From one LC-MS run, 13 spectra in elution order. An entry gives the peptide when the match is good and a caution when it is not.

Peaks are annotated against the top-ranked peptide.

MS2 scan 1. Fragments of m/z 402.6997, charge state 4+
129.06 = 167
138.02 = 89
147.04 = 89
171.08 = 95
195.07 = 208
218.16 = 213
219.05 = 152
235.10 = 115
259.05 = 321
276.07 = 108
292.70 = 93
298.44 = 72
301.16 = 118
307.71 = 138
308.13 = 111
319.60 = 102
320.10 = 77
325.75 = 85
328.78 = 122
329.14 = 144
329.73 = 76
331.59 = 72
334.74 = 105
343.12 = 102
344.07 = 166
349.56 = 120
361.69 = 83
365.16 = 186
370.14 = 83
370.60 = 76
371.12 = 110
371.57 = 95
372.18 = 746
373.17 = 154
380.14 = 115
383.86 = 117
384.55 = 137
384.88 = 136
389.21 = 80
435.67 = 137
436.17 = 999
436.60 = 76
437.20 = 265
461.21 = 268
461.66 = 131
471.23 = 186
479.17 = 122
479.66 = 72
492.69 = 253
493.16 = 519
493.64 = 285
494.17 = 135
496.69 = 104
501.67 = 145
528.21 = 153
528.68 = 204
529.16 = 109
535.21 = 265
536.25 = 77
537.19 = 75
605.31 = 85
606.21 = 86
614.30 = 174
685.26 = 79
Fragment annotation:
436.17 → y4
372.18 → b3-NH3
493.16 → y9++
259.05 → b2-NH3
535.21 → y5
218.16 → y2
129.06 → y1-H2O
373.17 → b3-NH3 13C
501.67 → b8++
371.12 → b3-H2O
276.07 → b2
147.04 → y1
606.21 → y6
389.21 → b3
536.25 → y5 13C
What it could be:
- QM[Oxidation]IPHHQNAVSMAK (95%)
Molecular formula: C67H110N22O20S2
Monoisotopic mass: 1606.7708 Da

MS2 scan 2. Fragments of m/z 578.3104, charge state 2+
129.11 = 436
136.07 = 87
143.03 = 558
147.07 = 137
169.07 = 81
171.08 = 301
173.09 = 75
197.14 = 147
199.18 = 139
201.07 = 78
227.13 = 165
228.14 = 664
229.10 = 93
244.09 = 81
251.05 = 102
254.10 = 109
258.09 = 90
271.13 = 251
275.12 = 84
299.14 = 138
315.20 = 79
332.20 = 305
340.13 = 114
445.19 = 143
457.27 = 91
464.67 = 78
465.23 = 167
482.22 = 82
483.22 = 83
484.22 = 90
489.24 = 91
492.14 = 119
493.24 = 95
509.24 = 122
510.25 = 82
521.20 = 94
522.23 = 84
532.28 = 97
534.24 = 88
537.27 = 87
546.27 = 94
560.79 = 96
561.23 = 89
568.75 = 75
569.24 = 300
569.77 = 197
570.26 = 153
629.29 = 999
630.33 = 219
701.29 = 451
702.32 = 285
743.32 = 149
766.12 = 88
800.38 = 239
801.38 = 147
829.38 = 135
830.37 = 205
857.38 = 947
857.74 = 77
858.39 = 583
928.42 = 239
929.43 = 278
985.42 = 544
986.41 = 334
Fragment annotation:
629.29 → y6
857.38 → y9
228.14 → b3
143.03 → a2
985.42 → y11
129.11 → y1-H2O
986.41 → y11 13C
332.20 → y3
171.08 → b2
569.24 → precursor-H2O++
271.13 → a4
800.38 → y8
928.42 → y10
630.33 → y6 13C
743.32 → y7
801.38 → y8 13C
445.19 → y4
299.14 → b4
147.07 → y1
509.24 → b7-H2O
532.28 → y5
258.09 → y2-NH3
275.12 → y2
464.67 → y10++
What it could be:
- GLGAGGNPSIGQK (99%)
Molecular formula: C48H82N16O17
Monoisotopic mass: 1154.6044 Da

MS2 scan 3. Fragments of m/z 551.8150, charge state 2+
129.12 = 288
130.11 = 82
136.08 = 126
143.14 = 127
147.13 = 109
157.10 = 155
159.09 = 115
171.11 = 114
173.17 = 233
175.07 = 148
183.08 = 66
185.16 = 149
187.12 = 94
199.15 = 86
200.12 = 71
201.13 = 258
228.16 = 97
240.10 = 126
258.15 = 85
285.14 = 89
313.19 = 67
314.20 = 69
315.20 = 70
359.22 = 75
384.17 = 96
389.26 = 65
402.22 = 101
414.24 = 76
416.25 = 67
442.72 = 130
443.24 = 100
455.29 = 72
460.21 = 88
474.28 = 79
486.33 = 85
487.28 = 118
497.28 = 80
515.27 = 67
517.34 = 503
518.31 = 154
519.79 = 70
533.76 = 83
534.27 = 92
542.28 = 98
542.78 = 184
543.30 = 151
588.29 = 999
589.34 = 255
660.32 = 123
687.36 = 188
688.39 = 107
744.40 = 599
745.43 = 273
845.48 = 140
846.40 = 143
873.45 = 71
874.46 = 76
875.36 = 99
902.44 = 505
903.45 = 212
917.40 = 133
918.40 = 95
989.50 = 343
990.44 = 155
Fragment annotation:
588.29 → y6
744.40 → y8
902.44 → y10
517.34 → y5
989.50 → y11
745.43 → y8 13C
201.13 → b2
589.34 → y6 13C
173.17 → a2
903.45 → y10 13C
687.36 → y7
542.78 → precursor-H2O++
157.10 → y1-H2O
990.44 → y11 13C
518.31 → y5 13C
175.07 → y1
845.48 → y9
240.10 → b3-H2O
487.28 → a6
688.39 → y7 13C
443.24 → y4-NH3
460.21 → y4
258.15 → b3
497.28 → b6-H2O
414.24 → y9-H2O++
359.22 → b4
515.27 → b6
416.25 → b5
183.08 → b2-H2O
389.26 → y3
What it could be:
- LSGTGVAGATIR (99%)
Molecular formula: C46H83N15O16
Monoisotopic mass: 1101.6142 Da

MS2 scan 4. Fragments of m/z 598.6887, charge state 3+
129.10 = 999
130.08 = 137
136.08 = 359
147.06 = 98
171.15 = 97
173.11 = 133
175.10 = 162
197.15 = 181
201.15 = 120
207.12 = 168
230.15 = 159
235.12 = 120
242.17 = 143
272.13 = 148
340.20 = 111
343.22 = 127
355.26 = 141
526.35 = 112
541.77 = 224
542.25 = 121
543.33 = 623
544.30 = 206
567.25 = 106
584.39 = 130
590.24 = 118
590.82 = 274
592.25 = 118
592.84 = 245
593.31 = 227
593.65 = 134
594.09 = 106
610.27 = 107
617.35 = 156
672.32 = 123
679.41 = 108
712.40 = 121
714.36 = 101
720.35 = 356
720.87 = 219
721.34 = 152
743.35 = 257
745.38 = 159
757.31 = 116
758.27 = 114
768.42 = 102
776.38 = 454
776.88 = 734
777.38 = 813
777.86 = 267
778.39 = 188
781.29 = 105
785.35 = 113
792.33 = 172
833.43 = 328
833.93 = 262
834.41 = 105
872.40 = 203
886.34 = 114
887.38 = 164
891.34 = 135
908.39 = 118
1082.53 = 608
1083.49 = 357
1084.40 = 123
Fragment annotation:
777.38 → y15++
543.33 → y5
1082.53 → y10
1083.49 → y10 13C
720.35 → y14++
833.43 → y16++
743.35 → y7
592.84 → precursor-H2O+++
541.77 → y10++
544.30 → y5 13C
872.40 → y8
175.10 → y1
242.17 → b2
355.26 → b3
584.39 → b6
672.32 → y6
712.40 → b7
526.35 → b10++ or y5-NH3
567.25 → b6-NH3
What it could be:
- KLIGATKPLEAEPGTIR (99%)
Molecular formula: C80H140N22O24
Monoisotopic mass: 1793.0411 Da

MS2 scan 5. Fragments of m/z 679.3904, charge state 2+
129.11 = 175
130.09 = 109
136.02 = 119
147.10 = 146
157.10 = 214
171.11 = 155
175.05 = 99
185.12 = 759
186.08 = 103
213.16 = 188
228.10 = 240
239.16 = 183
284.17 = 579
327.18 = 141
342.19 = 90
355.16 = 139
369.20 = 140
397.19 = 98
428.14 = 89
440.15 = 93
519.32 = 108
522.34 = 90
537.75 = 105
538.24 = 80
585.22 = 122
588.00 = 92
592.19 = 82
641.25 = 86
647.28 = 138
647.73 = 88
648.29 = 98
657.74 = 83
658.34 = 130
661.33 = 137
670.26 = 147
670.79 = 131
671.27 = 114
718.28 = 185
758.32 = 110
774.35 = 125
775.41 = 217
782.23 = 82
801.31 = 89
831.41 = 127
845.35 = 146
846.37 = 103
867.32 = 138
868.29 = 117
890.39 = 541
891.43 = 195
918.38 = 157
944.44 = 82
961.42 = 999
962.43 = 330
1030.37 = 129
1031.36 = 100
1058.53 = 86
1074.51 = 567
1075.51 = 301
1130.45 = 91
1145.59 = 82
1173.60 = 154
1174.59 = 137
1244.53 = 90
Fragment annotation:
961.42 → y9
185.12 → b2
284.17 → b3
1074.51 → y10
890.39 → y8
962.43 → y9 13C
1075.51 → y10 13C
228.10 → y2-H2O
775.41 → y7
157.10 → a2
891.43 → y8 13C
129.11 → y1-H2O
1173.60 → y11
670.26 → precursor-H2O++
147.10 → y1
327.18 → y3-H2O
369.20 → a4
647.28 → y6
1174.59 → y11 13C
758.32 → y7-NH3
519.32 → y5
537.75 → y10++
397.19 → b4
1244.53 → y12
944.44 → y9-NH3
What it could be:
- IAVLADQQSSVVK (99%)
Molecular formula: C59H104N16O20
Monoisotopic mass: 1356.7613 Da

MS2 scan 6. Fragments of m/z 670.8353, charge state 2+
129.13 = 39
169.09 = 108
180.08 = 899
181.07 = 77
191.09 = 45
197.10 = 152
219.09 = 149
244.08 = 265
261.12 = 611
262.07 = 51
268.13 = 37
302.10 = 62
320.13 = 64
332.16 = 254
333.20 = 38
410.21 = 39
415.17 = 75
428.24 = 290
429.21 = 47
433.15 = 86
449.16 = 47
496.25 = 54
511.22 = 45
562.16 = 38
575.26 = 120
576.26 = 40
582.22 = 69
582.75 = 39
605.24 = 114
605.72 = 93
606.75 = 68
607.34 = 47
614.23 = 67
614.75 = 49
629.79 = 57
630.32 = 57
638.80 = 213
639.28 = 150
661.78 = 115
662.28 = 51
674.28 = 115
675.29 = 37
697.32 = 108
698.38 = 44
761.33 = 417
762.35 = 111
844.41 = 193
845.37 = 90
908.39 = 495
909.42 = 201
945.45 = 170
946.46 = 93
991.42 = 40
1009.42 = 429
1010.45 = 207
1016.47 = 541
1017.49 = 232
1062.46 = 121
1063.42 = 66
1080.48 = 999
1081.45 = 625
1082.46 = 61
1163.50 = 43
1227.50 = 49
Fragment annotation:
908.39 → y8
1009.42 → y9
761.33 → y7
428.24 → y4
244.08 → y2
332.16 → b3
1010.45 → b9
909.42 → y8 13C
639.28 → a6
575.26 → y5
674.28 → y6
661.78 → precursor-H2O++
605.24 → y11-H2O++
762.35 → y7 13C
433.15 → b4
415.17 → b4-H2O
614.23 → y11++
1227.50 → y11
429.21 → y4 13C
991.42 → y9-H2O
576.26 → y5 13C
129.13 → y1-H2O
410.21 → y4-H2O
562.16 → b5-H2O
675.29 → y6 13C
What it could be:
- IMSTFSVM[Oxidation]PSPK (99%)
Molecular formula: C59H97N13O18S2
Monoisotopic mass: 1339.6516 Da

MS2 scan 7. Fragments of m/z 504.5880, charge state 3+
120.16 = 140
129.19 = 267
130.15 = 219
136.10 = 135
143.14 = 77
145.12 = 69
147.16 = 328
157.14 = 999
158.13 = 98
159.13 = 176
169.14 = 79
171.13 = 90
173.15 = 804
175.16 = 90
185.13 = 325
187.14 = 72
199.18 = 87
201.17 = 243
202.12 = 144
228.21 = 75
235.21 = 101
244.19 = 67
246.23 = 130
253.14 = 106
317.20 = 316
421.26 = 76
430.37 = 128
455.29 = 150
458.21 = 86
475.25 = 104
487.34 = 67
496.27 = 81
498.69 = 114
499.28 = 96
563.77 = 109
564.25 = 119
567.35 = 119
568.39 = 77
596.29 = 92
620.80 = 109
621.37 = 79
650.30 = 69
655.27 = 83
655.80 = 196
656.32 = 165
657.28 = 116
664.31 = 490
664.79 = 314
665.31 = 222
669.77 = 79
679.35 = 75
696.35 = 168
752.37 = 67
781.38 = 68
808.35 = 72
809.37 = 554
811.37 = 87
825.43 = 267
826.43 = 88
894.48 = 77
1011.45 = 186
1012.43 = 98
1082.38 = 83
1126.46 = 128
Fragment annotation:
157.14 → a2
664.31 → y11++
147.16 → y1
185.13 → b2
317.20 → y3
129.19 → y1-H2O
825.43 → y7
1011.45 → y8
159.13 → immonium W
696.35 → y6
246.23 → y2
430.37 → y4
1126.46 → y9
567.35 → y5
564.25 → y9++
498.69 → precursor-H2O+++
620.80 → y10++
1012.43 → y8 13C
826.43 → y7 13C
1082.38 → b9
679.35 → y6-NH3
228.21 → y2-H2O
808.35 → y7-NH3
244.19 → a3
What it could be:
- ALSNDWEEHLAVK (99%)
Molecular formula: C67H102N18O22
Monoisotopic mass: 1510.7416 Da

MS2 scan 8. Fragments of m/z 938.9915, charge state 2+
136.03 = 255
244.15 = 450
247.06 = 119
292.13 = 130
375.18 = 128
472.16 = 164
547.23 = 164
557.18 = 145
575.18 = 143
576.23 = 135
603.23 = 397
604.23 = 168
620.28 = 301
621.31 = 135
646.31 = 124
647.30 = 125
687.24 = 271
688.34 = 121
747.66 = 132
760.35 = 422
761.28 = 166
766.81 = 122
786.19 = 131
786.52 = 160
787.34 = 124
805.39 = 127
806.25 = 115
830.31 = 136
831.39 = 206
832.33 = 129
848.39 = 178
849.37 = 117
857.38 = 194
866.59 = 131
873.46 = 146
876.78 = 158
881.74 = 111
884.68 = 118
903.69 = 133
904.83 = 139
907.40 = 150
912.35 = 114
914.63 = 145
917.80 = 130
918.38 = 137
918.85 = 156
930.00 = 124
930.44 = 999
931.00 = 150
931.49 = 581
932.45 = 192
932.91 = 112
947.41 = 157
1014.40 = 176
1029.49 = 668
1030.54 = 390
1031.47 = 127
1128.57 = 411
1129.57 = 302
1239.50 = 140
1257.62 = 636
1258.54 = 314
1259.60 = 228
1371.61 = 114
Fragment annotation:
930.44 → y9
1029.49 → y10
1257.62 → y12
244.15 → y2
760.35 → y7
1128.57 → y11
603.23 → b6-NH3
1030.54 → y10 13C
1258.54 → y12 13C
1129.57 → y11 13C
620.28 → b6
136.03 → immonium Y
831.39 → b8-NH3
848.39 → b8
604.23 → b6-NH3 13C
761.28 → y7 13C
547.23 → y5
947.41 → b9
873.46 → y8
830.31 → b8-H2O
621.31 → b6 13C
292.13 → b3
832.33 → b8-NH3 13C
375.18 → b4-H2O
930.00 → precursor-H2O++
646.31 → y6
849.37 → b8 13C
What it could be:
- GAYTNIEVVGINVTSDPK (99%)
Molecular formula: C82H133N21O29
Monoisotopic mass: 1875.9578 Da

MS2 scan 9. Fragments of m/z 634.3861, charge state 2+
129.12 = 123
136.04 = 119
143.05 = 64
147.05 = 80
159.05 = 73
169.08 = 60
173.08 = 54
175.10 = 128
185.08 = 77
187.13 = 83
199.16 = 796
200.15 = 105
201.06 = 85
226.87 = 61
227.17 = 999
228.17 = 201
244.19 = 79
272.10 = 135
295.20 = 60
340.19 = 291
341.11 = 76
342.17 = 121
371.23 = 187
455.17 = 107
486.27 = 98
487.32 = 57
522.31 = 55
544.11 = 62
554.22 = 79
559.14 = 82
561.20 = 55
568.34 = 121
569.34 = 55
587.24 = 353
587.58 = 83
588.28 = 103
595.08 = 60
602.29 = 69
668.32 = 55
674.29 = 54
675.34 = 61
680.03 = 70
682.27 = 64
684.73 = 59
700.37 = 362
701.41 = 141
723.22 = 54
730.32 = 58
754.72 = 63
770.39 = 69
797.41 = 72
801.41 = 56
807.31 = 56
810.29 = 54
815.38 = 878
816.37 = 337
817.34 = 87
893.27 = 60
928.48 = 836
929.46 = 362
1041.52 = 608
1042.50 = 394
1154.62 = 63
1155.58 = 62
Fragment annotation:
227.17 → b2
815.38 → y7
928.48 → y8
199.16 → a2
1041.52 → y9
1042.50 → y9 13C
700.37 → y6
929.46 → y8 13C
587.24 → y5
816.37 → y7 13C
340.19 → b3
371.23 → y3
701.41 → y6 13C
272.10 → y2
175.10 → y1
568.34 → b5
486.27 → y4
797.41 → y7-H2O
682.27 → y6-H2O
1154.62 → y10
What it could be:
- ILILDITDVPR (99%)
Molecular formula: C58H102N14O17
Monoisotopic mass: 1266.7547 Da

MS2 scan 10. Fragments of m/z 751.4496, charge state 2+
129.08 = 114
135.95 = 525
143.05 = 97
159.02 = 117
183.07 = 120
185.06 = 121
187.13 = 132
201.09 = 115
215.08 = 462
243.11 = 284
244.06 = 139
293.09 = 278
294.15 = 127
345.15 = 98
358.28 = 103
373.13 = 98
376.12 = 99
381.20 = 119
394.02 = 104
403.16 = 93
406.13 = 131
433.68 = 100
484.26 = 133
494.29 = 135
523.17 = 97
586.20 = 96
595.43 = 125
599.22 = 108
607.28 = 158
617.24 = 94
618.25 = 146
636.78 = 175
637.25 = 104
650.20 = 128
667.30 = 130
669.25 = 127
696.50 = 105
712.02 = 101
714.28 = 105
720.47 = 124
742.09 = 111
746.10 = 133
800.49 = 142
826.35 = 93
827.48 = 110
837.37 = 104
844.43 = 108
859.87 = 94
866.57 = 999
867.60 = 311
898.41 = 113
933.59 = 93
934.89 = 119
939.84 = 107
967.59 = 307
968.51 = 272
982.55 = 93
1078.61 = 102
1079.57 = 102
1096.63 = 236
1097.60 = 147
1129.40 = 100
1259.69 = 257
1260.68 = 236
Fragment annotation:
866.57 → y8
135.95 → immonium Y
215.08 → a2
867.60 → y8 13C
967.59 → y9
243.11 → b2
1259.69 → y11
1096.63 → y10
1260.68 → y11 13C
1097.60 → y10 13C
618.25 → b5-H2O
484.26 → y9++
406.13 → b3
129.08 → y1-H2O
1078.61 → y10-H2O
1079.57 → y10-NH3
373.13 → y3
What it could be:
- EIYETPGLLLLIK (99%)
Molecular formula: C72H120N14O20
Monoisotopic mass: 1500.8803 Da

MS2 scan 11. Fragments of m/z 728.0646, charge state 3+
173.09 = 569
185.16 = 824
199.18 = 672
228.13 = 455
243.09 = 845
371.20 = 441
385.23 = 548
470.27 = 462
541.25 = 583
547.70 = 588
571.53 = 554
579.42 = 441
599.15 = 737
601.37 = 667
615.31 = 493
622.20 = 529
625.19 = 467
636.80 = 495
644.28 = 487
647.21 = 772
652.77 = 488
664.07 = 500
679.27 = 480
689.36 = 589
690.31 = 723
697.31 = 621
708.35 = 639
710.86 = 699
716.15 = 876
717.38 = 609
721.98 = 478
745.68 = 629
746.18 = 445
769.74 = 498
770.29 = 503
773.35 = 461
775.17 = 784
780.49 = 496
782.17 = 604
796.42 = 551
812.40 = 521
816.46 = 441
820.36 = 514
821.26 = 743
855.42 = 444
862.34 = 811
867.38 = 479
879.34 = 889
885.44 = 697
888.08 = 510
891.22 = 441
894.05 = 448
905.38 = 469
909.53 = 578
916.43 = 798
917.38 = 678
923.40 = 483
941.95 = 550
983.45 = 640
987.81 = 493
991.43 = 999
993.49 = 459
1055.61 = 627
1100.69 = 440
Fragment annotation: no ion series assigned
What it could be: no reliable match

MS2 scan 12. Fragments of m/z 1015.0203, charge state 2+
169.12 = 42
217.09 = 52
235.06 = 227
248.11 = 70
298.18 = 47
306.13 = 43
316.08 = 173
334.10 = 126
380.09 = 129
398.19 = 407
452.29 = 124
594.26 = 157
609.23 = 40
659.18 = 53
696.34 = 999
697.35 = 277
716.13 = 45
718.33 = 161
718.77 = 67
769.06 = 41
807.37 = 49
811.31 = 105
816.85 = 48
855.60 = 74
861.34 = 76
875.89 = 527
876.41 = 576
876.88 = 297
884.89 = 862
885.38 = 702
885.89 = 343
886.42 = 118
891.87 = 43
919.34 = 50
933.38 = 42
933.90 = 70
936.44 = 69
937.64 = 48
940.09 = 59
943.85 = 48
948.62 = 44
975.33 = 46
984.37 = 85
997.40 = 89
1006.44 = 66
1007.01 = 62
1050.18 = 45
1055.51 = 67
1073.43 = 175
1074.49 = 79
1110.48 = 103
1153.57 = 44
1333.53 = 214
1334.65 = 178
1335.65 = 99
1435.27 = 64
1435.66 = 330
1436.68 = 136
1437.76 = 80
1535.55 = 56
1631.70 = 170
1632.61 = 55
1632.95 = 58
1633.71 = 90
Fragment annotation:
696.34 → y6
884.89 → y15++
875.89 → y15-H2O++
398.19 → b3
1435.66 → y12
697.35 → y6 13C
1333.53 → b11
1334.65 → b11 13C
1631.70 → y14
718.33 → y12++
594.26 → b5
1436.68 → y12 13C
380.09 → b3-H2O
452.29 → y4
811.31 → y7
1110.48 → y9
997.40 → y8
248.11 → y2
1632.61 → y14 13C
919.34 → b8
807.37 → y14-H2O++
933.38 → y16++
What it could be:
- YPHPVPLDLWDPFGFTK (99%)
Molecular formula: C101H137N21O24
Monoisotopic mass: 2028.0145 Da

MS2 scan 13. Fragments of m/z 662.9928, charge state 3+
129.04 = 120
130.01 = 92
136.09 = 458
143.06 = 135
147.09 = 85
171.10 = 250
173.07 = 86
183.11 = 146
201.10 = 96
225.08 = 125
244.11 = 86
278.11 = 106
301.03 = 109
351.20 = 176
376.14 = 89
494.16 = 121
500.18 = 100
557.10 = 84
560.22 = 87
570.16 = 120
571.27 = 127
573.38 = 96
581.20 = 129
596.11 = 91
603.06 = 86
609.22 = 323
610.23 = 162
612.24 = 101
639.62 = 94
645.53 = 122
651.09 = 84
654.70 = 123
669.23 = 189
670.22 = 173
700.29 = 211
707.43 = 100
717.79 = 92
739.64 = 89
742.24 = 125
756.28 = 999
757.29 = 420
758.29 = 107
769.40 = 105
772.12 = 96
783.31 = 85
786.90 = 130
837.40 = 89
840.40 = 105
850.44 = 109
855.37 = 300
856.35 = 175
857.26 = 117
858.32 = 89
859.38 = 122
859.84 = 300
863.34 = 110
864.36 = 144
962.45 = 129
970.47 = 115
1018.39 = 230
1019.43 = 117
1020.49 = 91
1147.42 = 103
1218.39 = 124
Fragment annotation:
756.28 → y6
136.09 → immonium Y
757.29 → y6 13C
609.22 → y5
855.37 → y7
859.84 → y15++
171.10 → b2
1018.39 → y8
856.35 → y7 13C
610.23 → y5 13C
183.11 → y3++
143.06 → a2
1218.39 → y10
494.16 → y4
129.04 → y1-H2O
1019.43 → y8 13C
278.11 → y2
769.40 → b8
840.40 → b9
1147.42 → y9
147.09 → y1
What it could be:
- VAVPLGTMAEYVFDESMK (99%)
Molecular formula: C89H139N19O28S2
Monoisotopic mass: 1985.9478 Da

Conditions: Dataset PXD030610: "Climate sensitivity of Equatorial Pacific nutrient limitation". Sample details: organism: marine plankton community; material: filtered near-surface seawater particles. Peptides were produced with trypsin as the protease. Spectra were recorded on Orbitrap Fusion using HCD fragmentation. MS2 resolution: low (0.5 m/z tolerance).